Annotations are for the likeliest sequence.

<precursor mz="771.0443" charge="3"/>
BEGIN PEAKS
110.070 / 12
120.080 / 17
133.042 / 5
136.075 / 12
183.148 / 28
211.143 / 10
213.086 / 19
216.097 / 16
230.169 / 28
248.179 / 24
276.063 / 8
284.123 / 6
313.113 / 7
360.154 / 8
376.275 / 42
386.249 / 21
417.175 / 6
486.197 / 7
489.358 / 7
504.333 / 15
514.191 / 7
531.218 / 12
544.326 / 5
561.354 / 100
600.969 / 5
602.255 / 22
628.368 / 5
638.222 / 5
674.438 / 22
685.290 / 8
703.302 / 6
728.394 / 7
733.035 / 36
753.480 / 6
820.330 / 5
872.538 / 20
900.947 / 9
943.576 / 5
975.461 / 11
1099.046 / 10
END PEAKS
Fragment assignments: {"120.08": "Imm-F", "133.04": "Imm-C(cam)", "183.15": "internal LP-CO", "211.14": "internal LP", "213.09": "internal PD", "216.10": "b(2)", "230.17": "intact tag", "276.06": "internal DC[+57.0215]", "313.11": "b(3)-H2O", "360.15": "internal PDF", "376.28": "y(1)", "386.25": "y(5)^2", "417.18": "internal PDFG", "504.33": "y(2)", "531.22": "internal PDFGN", "544.33": "y(3)-NH3", "561.35": "y(3)", "602.26": "internal PDFGNA", "638.22": "b(5)", "674.44": "y(4)", "728.39": "y(12)-H2O^2", "820.33": "b(7)-H2O", "872.54": "y(6)", "943.58": "y(7)", "1099.05": "y(18)^2"}
Ranking:
- NTDC[+57.0215]FSLPDFGNATPIGQK[+229.1629] [0.99]
PTMs: carbamidomethylation on C4 and a TMT 6/10/11-plex tag on K19
Formula: C98[13C]4H156N25[15N]O33S
Monoisotopic mass: 2310.1153 Da
Mass error: -1.8 ppm
Backbone bonds with an ion: 10 of 18
From protein: Sushi domain-containing protein (CFH, A0ABI7ZF47)
Taxon: Felis catus
Observed mass: 2310.111 Da

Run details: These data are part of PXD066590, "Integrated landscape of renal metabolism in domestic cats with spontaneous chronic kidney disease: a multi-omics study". Biological source: Felis catus. Sample details: material: kidney cortex. Proteolysis: trypsin. Instrument used: Orbitrap Fusion Lumos.